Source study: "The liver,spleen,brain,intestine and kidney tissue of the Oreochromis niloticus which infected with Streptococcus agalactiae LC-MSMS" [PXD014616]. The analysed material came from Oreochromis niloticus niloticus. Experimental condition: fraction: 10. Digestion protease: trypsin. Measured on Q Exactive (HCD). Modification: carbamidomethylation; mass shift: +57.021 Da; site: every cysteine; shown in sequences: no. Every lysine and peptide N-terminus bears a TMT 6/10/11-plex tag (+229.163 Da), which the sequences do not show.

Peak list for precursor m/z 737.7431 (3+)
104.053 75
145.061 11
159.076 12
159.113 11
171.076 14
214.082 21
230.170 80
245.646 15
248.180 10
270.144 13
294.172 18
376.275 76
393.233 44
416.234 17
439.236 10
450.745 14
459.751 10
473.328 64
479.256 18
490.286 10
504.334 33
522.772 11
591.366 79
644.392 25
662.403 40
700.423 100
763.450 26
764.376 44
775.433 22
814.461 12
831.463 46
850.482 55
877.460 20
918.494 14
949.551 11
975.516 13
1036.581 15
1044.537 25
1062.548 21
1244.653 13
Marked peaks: y1 +K 376.275 | y2 +Q 504.334 | y3 +S 591.366 | y4 +A 662.403 | y5 +T 763.450 | y6 +S 850.482 | y7 +V 949.551 | y8 +S 1036.581 | b1 +Y 393.233 | b2 +P 490.286 | b4 +PL 700.423 | b5 +M 831.463 | b6 +S 918.494 | b7 +G 975.516 | b8 +S 1062.548 | y4-18 644.392 | b8-18 1044.537 | b10-18 1244.653 | SG internal 145.061 | AS internal 159.076 | PPLM internal 439.236 | imm. M 104.053 | whole tag 230.170
Shortlist:
#1 YPPLMSGSLSVSTASQK | very high
Mods: only the fixed ones; Monoisotopic mass: 2210.2023 Da; Error: +2.4 ppm; Source protein: Ependymin (LOC100699761, I3KPN7); Precursor neutral mass: 2210.207 Da; Stretches of unproven order: P3-L4